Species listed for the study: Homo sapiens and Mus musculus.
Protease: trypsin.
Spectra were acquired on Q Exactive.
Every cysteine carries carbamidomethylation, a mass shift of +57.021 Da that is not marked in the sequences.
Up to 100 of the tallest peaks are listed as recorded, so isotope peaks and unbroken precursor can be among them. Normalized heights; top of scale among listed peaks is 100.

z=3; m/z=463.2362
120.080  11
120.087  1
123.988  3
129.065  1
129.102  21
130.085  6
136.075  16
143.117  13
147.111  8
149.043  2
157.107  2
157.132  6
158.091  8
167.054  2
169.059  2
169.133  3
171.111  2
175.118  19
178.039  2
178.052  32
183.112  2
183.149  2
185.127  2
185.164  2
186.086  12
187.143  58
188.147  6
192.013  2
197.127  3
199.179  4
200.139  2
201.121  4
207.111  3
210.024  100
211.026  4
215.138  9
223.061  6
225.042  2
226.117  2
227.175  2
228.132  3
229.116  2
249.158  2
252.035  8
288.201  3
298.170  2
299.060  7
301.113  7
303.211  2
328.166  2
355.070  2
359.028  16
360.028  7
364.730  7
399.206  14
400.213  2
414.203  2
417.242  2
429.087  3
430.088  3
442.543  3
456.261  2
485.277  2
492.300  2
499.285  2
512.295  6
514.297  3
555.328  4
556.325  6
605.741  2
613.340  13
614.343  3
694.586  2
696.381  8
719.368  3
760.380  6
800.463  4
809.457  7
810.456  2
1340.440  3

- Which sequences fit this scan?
  TLNADLM(+15.99)TLSHR
Est. probability: 0.99

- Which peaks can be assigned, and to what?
  - 157.107: y1-H2O
- 158.091: y1-NH3
- 175.118: y1
- 187.143: a2
- 188.147: a2 iso1
- 197.127: b2-H2O
- 215.138: b2
- 298.170: y5-H2O(2+)
- 301.113: int(NAD)
- 399.206: y3
- 400.213: y3 iso1
- 512.295: y4
- 613.340: y5
- 614.343: y5 iso1
- 696.381: y6-CH4SO
- 760.380: y6
- 809.457: y7-CH4SO
- 810.456: y7-CH4SO iso1